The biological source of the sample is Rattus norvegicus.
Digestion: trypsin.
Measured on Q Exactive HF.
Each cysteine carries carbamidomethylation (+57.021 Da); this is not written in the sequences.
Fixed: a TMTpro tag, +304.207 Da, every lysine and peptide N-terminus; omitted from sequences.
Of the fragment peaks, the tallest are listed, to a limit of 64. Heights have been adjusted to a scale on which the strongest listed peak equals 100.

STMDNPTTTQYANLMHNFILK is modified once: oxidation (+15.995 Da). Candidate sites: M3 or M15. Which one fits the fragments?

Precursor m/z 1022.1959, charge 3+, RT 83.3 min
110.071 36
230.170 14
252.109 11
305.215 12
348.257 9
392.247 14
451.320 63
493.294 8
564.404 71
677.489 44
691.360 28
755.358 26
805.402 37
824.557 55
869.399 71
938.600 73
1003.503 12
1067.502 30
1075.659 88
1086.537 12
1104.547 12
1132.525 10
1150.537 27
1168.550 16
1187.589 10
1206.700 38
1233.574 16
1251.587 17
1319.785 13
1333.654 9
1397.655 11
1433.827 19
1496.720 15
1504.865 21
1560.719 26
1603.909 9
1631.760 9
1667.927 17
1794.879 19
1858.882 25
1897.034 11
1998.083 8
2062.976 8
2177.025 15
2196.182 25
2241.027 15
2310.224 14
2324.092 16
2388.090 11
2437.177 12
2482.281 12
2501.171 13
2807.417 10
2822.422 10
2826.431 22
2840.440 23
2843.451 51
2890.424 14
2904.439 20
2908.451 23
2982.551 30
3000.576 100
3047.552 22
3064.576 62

The site turns out to be M3: STM(+15.99)DNPTTTQYANLMHNFILK. The ions b5 at 869.399, b7 at 1067.502 and y7 at 1206.700 fit M3 and not M15.

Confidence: 99%
Annotation:
110.071 → imm H
252.109 → int HN
305.215 → tag ion
392.247 → b1
451.320 → y1
493.294 → b2
564.404 → y2
677.489 → y3
691.360 → b4-CH4SO
755.358 → b4
805.402 → b5-CH4SO
824.557 → y4
869.399 → b5
938.600 → y5
1003.503 → b7-CH4SO
1067.502 → b7
1075.659 → y6
1104.547 → b8-CH4SO
1150.537 → b8-H2O
1168.550 → b8
1206.700 → y7
1251.587 → b9-H2O
1319.785 → y8
1333.654 → b10-CH4SO
1397.655 → b10
1433.827 → y9
1496.720 → b11-CH4SO
1504.865 → y10
1560.719 → b11
1631.760 → b12
1667.927 → y11
1794.879 → b14-CH4SO
1858.882 → b14
1897.034 → y13
1998.083 → y14
2062.976 → b16-CH4SO
2177.025 → b17-CH4SO
2196.182 → y16
2241.027 → b17
2310.224 → y17
2324.092 → b18-CH4SO
2388.090 → b18
2437.177 → b19-CH4SO
2501.171 → b19
3064.576 → prec